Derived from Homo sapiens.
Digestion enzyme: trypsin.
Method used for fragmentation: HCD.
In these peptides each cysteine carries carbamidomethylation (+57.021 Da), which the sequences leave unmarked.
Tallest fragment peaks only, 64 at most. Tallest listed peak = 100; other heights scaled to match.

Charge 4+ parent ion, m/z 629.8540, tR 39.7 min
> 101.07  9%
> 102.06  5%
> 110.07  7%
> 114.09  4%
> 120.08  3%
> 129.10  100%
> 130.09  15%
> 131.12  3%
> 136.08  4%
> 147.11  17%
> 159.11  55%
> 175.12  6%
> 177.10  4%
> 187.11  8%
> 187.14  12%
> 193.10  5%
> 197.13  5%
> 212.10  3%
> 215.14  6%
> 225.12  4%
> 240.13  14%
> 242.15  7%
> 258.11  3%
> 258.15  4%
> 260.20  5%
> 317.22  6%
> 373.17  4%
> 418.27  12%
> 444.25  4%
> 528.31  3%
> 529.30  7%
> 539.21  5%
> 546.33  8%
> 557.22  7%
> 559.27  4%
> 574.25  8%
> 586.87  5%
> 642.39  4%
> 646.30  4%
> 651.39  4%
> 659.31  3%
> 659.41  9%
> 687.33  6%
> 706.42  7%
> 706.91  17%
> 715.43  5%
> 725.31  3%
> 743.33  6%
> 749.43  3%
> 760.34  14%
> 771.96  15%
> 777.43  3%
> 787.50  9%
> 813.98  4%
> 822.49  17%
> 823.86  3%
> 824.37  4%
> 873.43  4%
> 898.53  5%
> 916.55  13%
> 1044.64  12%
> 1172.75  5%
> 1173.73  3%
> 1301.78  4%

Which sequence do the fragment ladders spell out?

The precursor ion (m/z 629.8540, charge 4+) has a neutral mass of 2515.387 Da.

With water plus a proton (19.018) as the starting point, the y ladder from the C-terminus reads:
y1 147.11: +128.09 = K
y2 260.20: +113.09 = L/I
y3 317.22: +57.02 = G
y4 418.27: +101.05 = T
y5 546.33: +128.06 = Q
y6 659.41: +113.08 = L/I
y7 787.50: +128.09 = K
y8 916.55: +129.05 = E
y9 1044.64: +128.09 = K
y10 1172.75: +128.11 = K
y11 1301.78: +129.03 = E
What remains between the final y ion and the whole peptide (MH+)? 1214.61 = a gap of unknown composition

Reading the b ions from the N-terminus, with a proton (1.007) as the start:
b2 187.11: +186.10 = tentatively S + V, order unknown
b4 444.25: +257.14 = tentatively E + K, or R + T, order unknown
b5 559.27: +115.02 = D
b6 646.30: +87.03 = S
b7 760.34: +114.04 = N
b8 873.43: +113.09 = L/I

b 873.43 plus y 1301.78 differs from the neutral mass plus two protons by 342.19 = tentatively R + W, order unknown

Reading, N- to C-terminus: [186.10 Da][257.14 Da]DSNL[342.19 Da]EKKEKLQTGLK (unresolved stretches are given as masses). Leu and Ile weigh the same, so both are written L.

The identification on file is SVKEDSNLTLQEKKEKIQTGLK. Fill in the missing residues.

186.10 Da is SV, whose residues add up to 186.100.
257.14 Da is KE, whose residues add up to 257.138.
342.19 Da is TLQ, whose residues add up to 342.190.
Total: 2515.386 Da calculated, 2515.387 Da from the precursor.

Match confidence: 99%
Peak identities: immonium Q 101.07 | immonium E 102.06 | y1-H2O 129.10 | y1-NH3 130.09 | y1 147.11 | y3²⁺ 159.11 | b2 187.11 | internal-LT-CO 187.14 | internal-LT-H2O 197.13 | internal-LT 215.14 | internal-KE-H2O 240.13 | internal-LQ 242.15 | internal-QE 258.11 | internal-KE 258.15 | y2 260.20 | y3 317.22 | internal-KED 373.17 | y4 418.27 | b4 444.25 | y5-H2O 528.31 | y5-NH3 529.30 | y5 546.33 | b5 559.27 | y10²⁺ 586.87 | b6 646.30 | y11²⁺ 651.39 | y6 659.41 | y12-H2O²⁺ 706.42 | y12-NH3²⁺ 706.91 | y12²⁺ 715.43 | b7-NH3 743.33 | b7 760.34 | y13²⁺ 771.96 | y20³⁺ 777.43 | y7 787.50 | y14-NH3²⁺ 813.98 | y14²⁺ 822.49 | b8 873.43 | y8-H2O 898.53 | y8 916.55 | y9 1044.64 | y10 1172.75 | y11 1301.78